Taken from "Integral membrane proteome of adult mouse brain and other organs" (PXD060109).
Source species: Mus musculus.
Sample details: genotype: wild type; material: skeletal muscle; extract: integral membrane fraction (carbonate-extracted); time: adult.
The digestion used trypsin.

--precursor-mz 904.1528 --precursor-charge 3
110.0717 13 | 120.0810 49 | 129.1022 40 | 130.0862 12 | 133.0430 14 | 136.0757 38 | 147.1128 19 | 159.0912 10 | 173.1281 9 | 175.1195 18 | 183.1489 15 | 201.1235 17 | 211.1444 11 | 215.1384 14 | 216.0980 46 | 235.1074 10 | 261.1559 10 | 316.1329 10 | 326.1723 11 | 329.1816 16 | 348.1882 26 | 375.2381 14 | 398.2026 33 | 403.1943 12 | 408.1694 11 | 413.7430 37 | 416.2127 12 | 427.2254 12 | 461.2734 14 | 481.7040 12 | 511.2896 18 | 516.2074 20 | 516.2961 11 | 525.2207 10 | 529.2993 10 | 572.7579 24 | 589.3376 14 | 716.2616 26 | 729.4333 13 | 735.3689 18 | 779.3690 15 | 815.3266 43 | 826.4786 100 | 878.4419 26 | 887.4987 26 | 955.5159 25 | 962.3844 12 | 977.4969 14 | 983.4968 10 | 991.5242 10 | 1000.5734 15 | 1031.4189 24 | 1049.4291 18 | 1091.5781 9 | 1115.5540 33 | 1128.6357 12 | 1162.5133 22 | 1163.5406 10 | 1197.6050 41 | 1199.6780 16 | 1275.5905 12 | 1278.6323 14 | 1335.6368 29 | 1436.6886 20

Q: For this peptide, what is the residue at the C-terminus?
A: Lysine [K].

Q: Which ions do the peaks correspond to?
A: 147.11 [y1 +K], 261.16 [y2 +N], 348.19 [y3 +S], 461.27 [y4 +I], 589.34 [y5 +Q], 887.50 [y8 +NAL], 1000.57 [y9 +I], 1128.64 [y10 +Q], 1199.68 [y11 +A], 1091.58 [y20²⁺], 216.10 [b2 +TN], 329.18 [b3 +I], 416.21 [b4 +S], 529.30 [b5 +L], 955.52 [b9], 129.10 [y1-H2O], 130.09 [y1-NH3], 977.50 [y18-H2O²⁺], 398.20 [b4-H2O], 511.29 [b5-H2O], 316.13 [int. PAM[+15.9949]], 326.17 [int. PLD]

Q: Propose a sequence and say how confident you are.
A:
1. TNISLPLDTPAM[+15.9949]LQAQINALQISNK, probability 99%

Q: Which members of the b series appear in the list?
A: b2, b3, b4, b5 and b9.

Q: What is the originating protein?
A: Nebulin (Neb, A0A571BF58), residues 4185 to 4209.

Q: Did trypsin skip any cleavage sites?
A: None.

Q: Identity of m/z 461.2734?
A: That's y4 at m/z 461.2734, in other words the last 4 residues (ISNK), charge 1+.